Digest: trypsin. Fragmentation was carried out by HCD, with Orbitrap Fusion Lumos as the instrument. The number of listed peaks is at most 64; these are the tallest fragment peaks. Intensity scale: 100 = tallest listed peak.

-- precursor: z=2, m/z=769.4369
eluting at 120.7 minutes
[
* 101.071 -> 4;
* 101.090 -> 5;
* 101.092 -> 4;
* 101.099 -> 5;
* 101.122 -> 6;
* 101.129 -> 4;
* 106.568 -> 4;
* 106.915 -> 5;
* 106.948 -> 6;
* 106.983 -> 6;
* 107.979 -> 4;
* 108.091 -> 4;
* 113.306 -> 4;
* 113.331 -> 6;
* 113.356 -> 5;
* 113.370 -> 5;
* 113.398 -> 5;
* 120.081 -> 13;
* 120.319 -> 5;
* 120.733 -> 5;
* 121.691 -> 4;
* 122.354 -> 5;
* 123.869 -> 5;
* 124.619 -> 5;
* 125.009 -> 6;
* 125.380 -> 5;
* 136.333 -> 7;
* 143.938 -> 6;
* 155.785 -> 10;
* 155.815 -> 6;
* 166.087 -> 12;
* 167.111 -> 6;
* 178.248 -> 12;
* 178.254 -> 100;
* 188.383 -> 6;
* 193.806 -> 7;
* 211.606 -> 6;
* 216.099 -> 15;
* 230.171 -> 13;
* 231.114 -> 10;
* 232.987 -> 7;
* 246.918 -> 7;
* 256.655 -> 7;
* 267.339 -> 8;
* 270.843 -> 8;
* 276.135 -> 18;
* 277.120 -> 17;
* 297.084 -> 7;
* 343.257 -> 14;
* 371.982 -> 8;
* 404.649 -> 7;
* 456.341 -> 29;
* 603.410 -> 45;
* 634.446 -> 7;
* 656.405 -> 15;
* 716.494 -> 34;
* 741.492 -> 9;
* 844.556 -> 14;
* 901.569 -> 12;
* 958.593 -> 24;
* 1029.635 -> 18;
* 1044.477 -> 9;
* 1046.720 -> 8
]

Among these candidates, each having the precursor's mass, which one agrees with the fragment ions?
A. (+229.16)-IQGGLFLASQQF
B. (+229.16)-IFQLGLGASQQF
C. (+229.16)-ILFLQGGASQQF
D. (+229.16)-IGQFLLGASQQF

Answer: C, (+229.16)-ILFLQGGASQQF. Matches among the b and y ions: 4 for A, 5 for B, 9 for C and 5 for D.

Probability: 0.99
Ion assignments: y1 +F 166.087, b1 +(+229.16)-I 343.257, b2 +L 456.341, b3 +F 603.410, b4 +L 716.494, b5 +Q 844.556, b6 +G 901.569, b7 +G 958.593, b8 +A 1029.635, y2-H2O 276.135, y2-NH3 277.120, internal GAS 216.099, imm Q 101.071, imm F 120.081, tag ion 230.171